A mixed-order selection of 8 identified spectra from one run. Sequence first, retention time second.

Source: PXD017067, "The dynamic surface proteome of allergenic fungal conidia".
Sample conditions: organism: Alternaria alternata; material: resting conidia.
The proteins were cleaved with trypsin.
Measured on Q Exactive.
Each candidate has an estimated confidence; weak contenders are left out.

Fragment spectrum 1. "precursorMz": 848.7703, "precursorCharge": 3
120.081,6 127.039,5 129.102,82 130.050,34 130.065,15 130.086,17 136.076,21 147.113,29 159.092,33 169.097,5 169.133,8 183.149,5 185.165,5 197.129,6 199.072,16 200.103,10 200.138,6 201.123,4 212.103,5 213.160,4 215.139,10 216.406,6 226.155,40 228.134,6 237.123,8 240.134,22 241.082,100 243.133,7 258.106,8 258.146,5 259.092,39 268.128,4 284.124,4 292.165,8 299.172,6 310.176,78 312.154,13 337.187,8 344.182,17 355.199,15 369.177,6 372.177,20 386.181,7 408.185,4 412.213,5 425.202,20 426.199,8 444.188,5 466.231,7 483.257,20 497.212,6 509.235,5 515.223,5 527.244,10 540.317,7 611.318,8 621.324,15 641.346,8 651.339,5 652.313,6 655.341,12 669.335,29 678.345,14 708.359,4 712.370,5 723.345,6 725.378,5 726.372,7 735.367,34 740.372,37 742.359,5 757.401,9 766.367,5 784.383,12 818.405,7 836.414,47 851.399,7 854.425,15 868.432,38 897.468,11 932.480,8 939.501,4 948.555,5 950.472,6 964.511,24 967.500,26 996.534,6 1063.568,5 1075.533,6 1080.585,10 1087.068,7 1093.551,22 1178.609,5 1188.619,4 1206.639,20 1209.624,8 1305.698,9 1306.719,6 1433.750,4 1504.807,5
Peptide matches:
  [+42.0106]-SEIPKEQWAQVIEKTGGPVDYK	confident, 99%
What each peak is: 241.082 b2-H2O | 129.102 y1-H2O | 310.176 y2 | 836.414 y8 | 226.155 internal PK | 259.092 b2 | 740.372 internal PKEQWA | 130.050 b1 | 735.367 y7 | 159.092 imm W | 669.335 internal PKEQW | 147.113 y1 | 964.511 y9 | 1093.551 y10 | 240.134 internal KE-H2O | 136.076 imm Y | 372.177 b3 | 1206.639 y11 | 483.257 internal PKEQ | 425.202 y3 | 344.182 a3 | 130.086 y1-NH3 | 621.324 y5 | 854.425 b7 | 355.199 internal PKE | 678.345 y6 | 312.154 internal PVD | 215.139 internal EI-CO | 200.103 internal AQ | 1305.698 y12 | 292.165 y2-H2O | 169.133 internal PV-CO | 337.187 internal PKE-H2O | 818.405 y8-H2O | 243.133 internal EI | 386.181 internal QWA | 1087.068 y19++ | 726.372 b6 | 369.177 internal GPVD | 299.172 internal AQV | 197.129 internal PV | 1075.533 y10-H2O | 200.138 internal QV-CO | 228.134 internal QV | 185.165 internal VI-CO | 258.146 internal KE | 1504.807 y14 | 444.188 internal EQW | 515.223 internal EQWA | 212.103 internal GGP | 213.160 internal VI | 1188.619 y11-H2O | 1433.750 y13 | 708.359 b6-H2O
Elution time: 40.9 minutes

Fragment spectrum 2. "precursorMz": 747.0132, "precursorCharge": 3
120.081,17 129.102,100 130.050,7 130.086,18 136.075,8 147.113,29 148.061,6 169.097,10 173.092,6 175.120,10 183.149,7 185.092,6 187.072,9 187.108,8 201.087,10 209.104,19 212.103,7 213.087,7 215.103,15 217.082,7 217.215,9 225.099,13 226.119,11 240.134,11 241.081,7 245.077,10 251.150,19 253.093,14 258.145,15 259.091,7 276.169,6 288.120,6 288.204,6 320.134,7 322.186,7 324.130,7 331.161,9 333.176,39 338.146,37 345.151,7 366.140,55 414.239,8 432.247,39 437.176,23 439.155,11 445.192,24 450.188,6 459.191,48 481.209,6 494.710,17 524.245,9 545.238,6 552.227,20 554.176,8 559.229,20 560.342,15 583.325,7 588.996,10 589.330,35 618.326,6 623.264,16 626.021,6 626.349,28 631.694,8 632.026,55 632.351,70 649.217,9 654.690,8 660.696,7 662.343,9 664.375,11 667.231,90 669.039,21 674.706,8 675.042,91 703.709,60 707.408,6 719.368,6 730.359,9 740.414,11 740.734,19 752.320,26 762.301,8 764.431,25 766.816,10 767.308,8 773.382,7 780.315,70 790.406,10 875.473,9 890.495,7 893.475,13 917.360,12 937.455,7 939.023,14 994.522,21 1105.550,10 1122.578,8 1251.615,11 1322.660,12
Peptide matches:
  [+42.0106]-ADHADDLHAEQTEGFKVGEK	confident, 99%
What each peak is: 129.102 y1-H2O | 667.231 b6 | 780.315 b7 | 366.140 b3 | 459.191 b8++ | 432.247 y4 | 333.176 y3 | 338.146 a3 | 147.113 y1 | 752.320 a7 | 764.431 y7 | 437.176 b4 | 994.522 y9 | 559.229 b10++ | 209.104 internal HA | 251.150 internal LH | 130.086 y1-NH3 | 494.710 b9++ | 120.081 imm F | 623.264 b11++ | 560.342 y5 | 258.145 y2-H2O | 253.093 internal DH | 893.475 y8 | 225.099 internal DH-CO | 1322.660 y12 | 917.360 b8 | 1251.615 y11 | 439.155 internal DHAD | 1105.550 y10-NH3 | 201.087 a2 | 766.816 b14++ | 875.473 y8-H2O | 187.072 internal AD | 730.359 y13++ | 649.217 b6-H2O | 414.239 y4-H2O | 1122.578 y10 | 762.301 b7-H2O | 322.186 internal LHA | 324.130 internal DHA | 937.455 y17++ | 288.120 internal TEG | 276.169 internal FK | 450.188 b8-H2O++ | 707.408 y6
Elution time: 22.7 minutes

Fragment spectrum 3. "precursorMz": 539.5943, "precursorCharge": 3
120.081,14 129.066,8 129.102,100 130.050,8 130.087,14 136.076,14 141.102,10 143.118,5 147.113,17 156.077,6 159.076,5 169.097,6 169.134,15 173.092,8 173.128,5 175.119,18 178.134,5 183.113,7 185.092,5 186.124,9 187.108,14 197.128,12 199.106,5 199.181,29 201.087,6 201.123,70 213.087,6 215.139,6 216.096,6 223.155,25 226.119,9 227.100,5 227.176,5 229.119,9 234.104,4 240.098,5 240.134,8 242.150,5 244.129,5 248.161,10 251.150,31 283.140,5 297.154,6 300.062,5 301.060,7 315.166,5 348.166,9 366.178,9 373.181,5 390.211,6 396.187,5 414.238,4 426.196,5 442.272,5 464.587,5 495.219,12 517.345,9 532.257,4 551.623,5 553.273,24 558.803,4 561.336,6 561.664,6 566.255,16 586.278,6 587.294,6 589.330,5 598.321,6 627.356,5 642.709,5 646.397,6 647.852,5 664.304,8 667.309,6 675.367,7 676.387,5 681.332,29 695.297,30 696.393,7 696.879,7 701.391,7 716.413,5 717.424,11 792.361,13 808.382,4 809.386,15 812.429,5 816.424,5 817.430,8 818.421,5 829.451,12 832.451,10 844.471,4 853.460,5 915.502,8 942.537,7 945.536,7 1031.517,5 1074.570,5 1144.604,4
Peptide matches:
  HLDEAEIQQYRSQ	confident, 99%
What each peak is: 251.150 b2 | 695.297 b6 | 681.332 y5 | 223.155 a2 | 553.273 y4 | 566.255 b5 | 809.386 y6 | 136.076 imm Y | 792.361 y6-NH3 | 495.219 b4 | 348.166 b3-H2O | 366.178 b3 | 664.304 y5-NH3 | 130.050 y1-NH3 | 129.066 y1-H2O | 216.096 y2-H2O | 390.211 y3 | 396.187 y6-H2O++ | 373.181 y3-NH3 | 234.104 y2 | 808.382 b7
Elution time: 20.2 minutes

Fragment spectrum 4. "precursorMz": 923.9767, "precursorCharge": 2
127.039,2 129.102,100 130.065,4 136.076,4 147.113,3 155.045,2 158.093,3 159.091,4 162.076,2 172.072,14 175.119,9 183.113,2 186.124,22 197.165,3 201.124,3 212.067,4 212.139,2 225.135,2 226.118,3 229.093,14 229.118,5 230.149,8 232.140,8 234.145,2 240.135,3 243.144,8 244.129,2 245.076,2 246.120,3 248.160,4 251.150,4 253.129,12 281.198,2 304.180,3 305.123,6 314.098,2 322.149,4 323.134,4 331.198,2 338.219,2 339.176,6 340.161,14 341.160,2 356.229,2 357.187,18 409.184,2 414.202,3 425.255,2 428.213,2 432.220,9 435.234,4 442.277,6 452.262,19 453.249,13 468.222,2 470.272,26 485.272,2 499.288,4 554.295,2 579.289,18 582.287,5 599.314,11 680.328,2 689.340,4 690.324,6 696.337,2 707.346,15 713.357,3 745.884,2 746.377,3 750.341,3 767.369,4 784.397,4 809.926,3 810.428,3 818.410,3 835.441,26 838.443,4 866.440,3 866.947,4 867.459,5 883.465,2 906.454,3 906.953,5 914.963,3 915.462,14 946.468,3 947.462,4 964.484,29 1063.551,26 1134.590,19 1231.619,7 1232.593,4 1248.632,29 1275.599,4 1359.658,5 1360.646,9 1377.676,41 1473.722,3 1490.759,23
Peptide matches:
  NGGKIENAVEKQFEAGR	confident, 99%
What each peak is: 1377.676 y12 | 964.484 y8 | 1248.632 y11 | 1063.551 y9 | 835.441 y7 | 470.272 b5 | 1490.759 y13 | 186.124 internal GK | 452.262 b5-H2O | 1134.590 y10 | 357.187 b4 | 579.289 y5 | 707.346 y6 | 229.093 b3 | 340.161 b4-NH3 | 172.072 b2 | 915.462 prec-NH3++ | 453.249 b5-NH3 | 599.314 b6 | 432.220 y4 | 1360.646 y12-NH3 | 175.119 y1 | 243.144 internal GGK | 232.140 y2 | 690.324 y6-NH3 | 339.176 b4-H2O | 442.277 a5 | 229.118 internal VE | 1359.658 y12-H2O | 582.287 b6-NH3 | 784.397 b8 | 838.443 y15++ | 689.340 y12++ | 212.067 b3-NH3 | 767.369 b8-NH3 | 866.947 y16++ | 947.462 y8-NH3 | 1473.722 y13-NH3 | 810.428 y14++ isotope | 946.468 y8-H2O | 914.963 prec-H2O++ | 713.357 b7 | 201.124 internal VE-CO | 158.093 y1-NH3 | 809.926 y14++ | 818.410 y7-NH3 | 866.440 b9-NH3 | 485.272 internal KIEN | 428.213 internal IENA | 883.465 b9 | 356.229 internal GGKI | 745.884 y13++ | 696.337 b7-NH3 | 155.045 b2-NH3
Elution time: 22.4 minutes

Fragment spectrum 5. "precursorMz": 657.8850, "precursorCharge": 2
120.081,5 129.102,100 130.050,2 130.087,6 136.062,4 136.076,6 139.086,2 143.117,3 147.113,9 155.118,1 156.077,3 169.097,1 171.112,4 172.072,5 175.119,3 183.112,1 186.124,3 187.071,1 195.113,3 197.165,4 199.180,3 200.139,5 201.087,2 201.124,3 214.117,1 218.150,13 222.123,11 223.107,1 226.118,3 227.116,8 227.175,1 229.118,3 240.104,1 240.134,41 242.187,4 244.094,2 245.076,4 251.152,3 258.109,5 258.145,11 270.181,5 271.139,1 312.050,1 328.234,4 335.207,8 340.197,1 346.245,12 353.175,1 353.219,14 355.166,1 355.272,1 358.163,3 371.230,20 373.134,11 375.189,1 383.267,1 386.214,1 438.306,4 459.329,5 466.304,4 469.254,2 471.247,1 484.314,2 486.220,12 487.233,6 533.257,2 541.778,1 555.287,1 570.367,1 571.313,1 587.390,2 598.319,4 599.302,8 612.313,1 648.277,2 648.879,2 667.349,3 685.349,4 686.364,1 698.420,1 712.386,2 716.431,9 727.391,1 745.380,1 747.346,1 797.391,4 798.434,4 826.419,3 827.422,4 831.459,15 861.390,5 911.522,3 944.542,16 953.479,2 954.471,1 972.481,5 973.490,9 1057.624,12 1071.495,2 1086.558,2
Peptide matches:
  EKLLDEQIKAK	confident, 99%
What each peak is: 129.102 y1-H2O | 240.134 b2-H2O | 371.230 b3 | 944.542 y8 | 831.459 y7 | 353.219 b3-H2O | 218.150 y2 | 346.245 y3 | 486.220 internal LDEQ | 1057.624 y9 | 373.134 internal DEQ | 258.145 b2 | 716.431 y6 | 147.113 y1 | 130.087 y1-NH3 | 459.329 y4 | 200.139 y2-H2O | 466.304 b4-H2O | 328.234 y3-H2O | 358.163 internal LDE | 201.124 y2-NH3 | 648.879 prec-H2O++ | 484.314 b4 | 587.390 y5 | 570.367 y5-NH3 | 698.420 y6-H2O | 471.247 internal LLDE | 355.272 internal KLL
Elution time: 16.8 minutes

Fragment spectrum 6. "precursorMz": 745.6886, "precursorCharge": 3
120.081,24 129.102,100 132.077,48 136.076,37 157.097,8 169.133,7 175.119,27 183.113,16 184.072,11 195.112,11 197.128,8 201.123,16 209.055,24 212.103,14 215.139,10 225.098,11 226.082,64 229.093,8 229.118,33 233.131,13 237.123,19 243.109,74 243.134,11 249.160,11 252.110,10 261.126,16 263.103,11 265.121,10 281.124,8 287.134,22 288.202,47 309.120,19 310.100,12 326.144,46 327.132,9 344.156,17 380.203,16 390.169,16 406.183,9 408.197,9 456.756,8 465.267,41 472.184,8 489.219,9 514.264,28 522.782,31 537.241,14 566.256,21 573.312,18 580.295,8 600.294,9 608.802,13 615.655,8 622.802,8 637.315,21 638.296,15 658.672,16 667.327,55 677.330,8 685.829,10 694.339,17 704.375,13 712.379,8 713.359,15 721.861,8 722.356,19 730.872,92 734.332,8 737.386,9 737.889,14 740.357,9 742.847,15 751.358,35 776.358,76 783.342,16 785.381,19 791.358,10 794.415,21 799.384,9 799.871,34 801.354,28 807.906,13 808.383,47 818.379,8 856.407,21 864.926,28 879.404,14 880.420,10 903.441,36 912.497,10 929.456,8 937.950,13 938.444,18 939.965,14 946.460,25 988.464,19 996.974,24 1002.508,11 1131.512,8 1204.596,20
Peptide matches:
  NQTYINNNGGDDSIRGNIRN	confident, 99%
What each peak is: 243.109 b2 | 226.082 b2-NH3 | 808.383 y15++ | 326.144 b3-H2O | 465.267 y8++ | 136.076 imm Y | 751.358 y14++ | 799.871 y15-NH3++ | 522.782 y9++ | 864.926 y16++ | 514.264 y9-NH3++ | 946.460 y17++ | 996.974 y18++ | 637.315 y12++ | 856.407 y16-NH3++ | 988.464 y18-NH3++ | 938.444 y17-NH3++ isotope | 573.312 y5 | 344.156 b3 | 694.339 y13++ | 742.847 y14-NH3++ | 608.802 y11++ | 937.950 y17-NH3++ | 225.098 b2-H2O | 685.829 y13-NH3++ | 912.497 y8-NH3 | 327.132 b3-NH3 | 600.294 y11-NH3++ | 799.384 y15-H2O++ | 456.756 y8-NH3++ | 580.295 y10++ | 229.093 internal NGG | 712.379 y6-NH3
Elution time: 19.5 minutes

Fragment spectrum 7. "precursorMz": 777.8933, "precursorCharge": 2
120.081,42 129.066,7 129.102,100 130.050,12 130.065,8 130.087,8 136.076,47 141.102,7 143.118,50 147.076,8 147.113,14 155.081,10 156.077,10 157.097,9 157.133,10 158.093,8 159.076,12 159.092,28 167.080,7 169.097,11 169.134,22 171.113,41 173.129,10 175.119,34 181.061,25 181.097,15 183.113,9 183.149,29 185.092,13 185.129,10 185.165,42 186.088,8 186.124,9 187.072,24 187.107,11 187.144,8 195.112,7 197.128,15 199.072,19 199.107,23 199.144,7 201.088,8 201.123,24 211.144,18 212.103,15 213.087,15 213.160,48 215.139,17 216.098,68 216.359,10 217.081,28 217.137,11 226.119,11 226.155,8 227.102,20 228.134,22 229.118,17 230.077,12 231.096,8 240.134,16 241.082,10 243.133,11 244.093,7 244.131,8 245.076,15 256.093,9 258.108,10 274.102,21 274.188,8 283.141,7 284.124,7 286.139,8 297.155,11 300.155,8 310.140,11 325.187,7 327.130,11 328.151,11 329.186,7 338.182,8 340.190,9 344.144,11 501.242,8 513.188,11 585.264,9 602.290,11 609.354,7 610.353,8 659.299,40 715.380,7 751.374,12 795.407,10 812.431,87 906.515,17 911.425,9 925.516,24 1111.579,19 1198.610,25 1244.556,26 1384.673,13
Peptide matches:
  AVGESGEIPLTYYR	confident, 99%
What each peak is: 812.431 y6 | 143.118 a2 | 136.076 imm Y | 171.113 b2 | 175.119 y1 | 1198.610 y10 | 925.516 y7 | 228.134 b3 | 274.102 internal GES | 1111.579 y9 | 1384.673 y12 | 602.290 y4 | 795.407 y6-NH3 | 256.093 internal GES-H2O | 585.264 y4-NH3 | 338.182 y2 | 300.155 internal GEI | 501.242 y3 | 286.139 internal VGE | 158.093 y1-NH3 | 715.380 y5
Elution time: 36.2 minutes

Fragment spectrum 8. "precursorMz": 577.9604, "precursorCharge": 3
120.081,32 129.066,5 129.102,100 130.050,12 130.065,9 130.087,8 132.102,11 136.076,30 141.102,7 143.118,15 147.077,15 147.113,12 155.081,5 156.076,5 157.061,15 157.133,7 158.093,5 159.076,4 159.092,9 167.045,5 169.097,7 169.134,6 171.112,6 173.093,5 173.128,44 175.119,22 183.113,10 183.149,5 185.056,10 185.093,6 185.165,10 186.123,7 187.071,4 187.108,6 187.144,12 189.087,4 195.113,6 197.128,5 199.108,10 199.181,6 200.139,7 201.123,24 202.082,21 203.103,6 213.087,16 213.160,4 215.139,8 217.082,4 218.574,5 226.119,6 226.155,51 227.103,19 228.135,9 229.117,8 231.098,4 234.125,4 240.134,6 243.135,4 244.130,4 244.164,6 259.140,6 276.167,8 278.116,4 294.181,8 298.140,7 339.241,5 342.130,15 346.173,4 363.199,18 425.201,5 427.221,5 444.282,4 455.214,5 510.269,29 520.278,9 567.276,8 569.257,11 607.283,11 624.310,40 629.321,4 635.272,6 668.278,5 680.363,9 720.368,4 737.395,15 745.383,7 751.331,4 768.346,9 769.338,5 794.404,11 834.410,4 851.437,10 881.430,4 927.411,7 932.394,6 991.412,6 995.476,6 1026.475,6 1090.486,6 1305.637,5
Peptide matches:
  SNPKPEDLNLNFSTR	confident, 99%
What each peak is: 624.310 y5 | 120.081 imm F | 510.269 y4 | 175.119 y1 | 202.082 b2 | 363.199 y3 | 737.395 y6 | 342.130 internal PED | 607.283 y5-NH3 | 569.257 internal PEDLN | 851.437 y7 | 185.056 b2-NH3 | 680.363 internal PKPEDL | 768.346 b7 | 567.276 internal PKPED | 276.167 y2 | 995.476 b9 | 259.140 y2-NH3 | 158.093 y1-NH3 | 1305.637 y11 | 455.214 internal PEDL | 346.173 y3-NH3 | 881.430 b8 | 834.410 y7-NH3 | 751.331 b7-NH3 | 720.368 y6-NH3
Elution time: 29.9 minutes